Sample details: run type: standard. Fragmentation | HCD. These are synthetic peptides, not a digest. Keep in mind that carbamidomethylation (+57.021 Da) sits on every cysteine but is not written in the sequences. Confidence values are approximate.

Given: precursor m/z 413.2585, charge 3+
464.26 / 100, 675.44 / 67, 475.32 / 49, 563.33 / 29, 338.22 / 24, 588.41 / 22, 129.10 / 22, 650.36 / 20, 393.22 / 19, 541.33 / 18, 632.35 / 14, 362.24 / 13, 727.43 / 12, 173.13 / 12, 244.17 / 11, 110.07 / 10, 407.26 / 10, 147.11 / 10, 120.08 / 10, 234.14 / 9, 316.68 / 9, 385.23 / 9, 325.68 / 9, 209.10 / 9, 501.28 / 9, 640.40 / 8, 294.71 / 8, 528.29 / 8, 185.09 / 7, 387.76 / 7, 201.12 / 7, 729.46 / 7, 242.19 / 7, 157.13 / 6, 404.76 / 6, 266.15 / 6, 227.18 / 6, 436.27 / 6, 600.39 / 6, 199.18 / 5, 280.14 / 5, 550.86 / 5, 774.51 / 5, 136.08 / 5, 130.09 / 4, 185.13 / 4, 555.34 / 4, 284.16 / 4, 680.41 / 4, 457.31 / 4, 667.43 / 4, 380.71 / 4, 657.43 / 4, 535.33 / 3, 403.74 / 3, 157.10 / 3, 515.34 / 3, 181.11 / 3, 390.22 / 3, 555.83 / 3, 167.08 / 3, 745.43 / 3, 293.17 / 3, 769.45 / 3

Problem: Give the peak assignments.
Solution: 464.26 = b5; 675.44 = y6; 475.32 = y4; 563.33 = b6; 338.22 = y6²⁺; 588.41 = y5; 129.10 = y1-H2O; 650.36 = b7; 393.22 = b4; 632.35 = b7-H2O; 362.24 = y3; 173.13 = int(SI-CO); 110.07 = immonium H; 407.26 = precursor-H2O³⁺; 147.11 = y1; 234.14 = y2; 316.68 = b7-H2O²⁺; 325.68 = b7²⁺; 209.10 = b2; 294.71 = y5²⁺; 387.76 = y7²⁺; 201.12 = int(SI); 242.19 = int(LK); 157.13 = int(AL-CO); 227.18 = int(IL); 436.27 = a5; 199.18 = int(IL-CO); 280.14 = b3; 550.86 = y11²⁺; 774.51 = y7; 130.09 = y1-NH3; 185.13 = int(AL); 457.31 = y4-H2O; 657.43 = y6-H2O; 535.33 = a6; 515.34 = y10²⁺; 181.11 = a2; 745.43 = b8-H2O

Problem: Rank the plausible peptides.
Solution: {"HAALAVSILKSK": "99%"}

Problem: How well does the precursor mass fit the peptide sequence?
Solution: Calculation gives m/z 413.2591, hence an error of -1.4 ppm.

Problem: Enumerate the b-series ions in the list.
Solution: b2, b3, b4, b5, b6 and b7.